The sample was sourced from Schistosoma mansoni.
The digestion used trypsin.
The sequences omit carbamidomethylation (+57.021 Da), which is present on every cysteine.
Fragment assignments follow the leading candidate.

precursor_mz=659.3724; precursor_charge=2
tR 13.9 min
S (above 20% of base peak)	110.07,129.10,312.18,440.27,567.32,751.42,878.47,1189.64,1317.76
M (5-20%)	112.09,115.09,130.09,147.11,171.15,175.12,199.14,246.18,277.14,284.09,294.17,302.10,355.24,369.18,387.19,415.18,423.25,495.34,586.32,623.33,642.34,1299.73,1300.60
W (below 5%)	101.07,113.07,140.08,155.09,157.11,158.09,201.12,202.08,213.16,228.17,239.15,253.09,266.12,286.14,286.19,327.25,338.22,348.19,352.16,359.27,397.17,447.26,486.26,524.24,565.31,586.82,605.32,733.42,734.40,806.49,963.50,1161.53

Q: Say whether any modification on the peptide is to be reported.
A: None.

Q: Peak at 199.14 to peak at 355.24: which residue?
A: Gap: 156.10 | Match: arginine (R) | Residue mass: 156.10

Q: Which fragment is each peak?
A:
110.07 H immonium
112.09 R-NH3 immonium
129.10 y1-H2O
130.09 y1-NH3
147.11 y1
171.15 a2
199.14 b2
253.09 int. DH
286.19 y2-NH3
294.17 int. HR
327.25 a3
338.22 b3-NH3
352.16 int. VDH
355.24 b3
423.25 y3-NH3
440.27 y3
524.24 int. PDPVD
567.32 b5
586.32 b10^2
605.32 int. PVDHR
733.42 y6-H2O
751.42 y6
878.47 b8
963.50 y8

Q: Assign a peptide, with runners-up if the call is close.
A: VVRPDPVDHRK
Conf.: 99%

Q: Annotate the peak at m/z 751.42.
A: The ion y6 accounts for m/z 751.42: the last 6 residues (PVDHRK), charge 1+.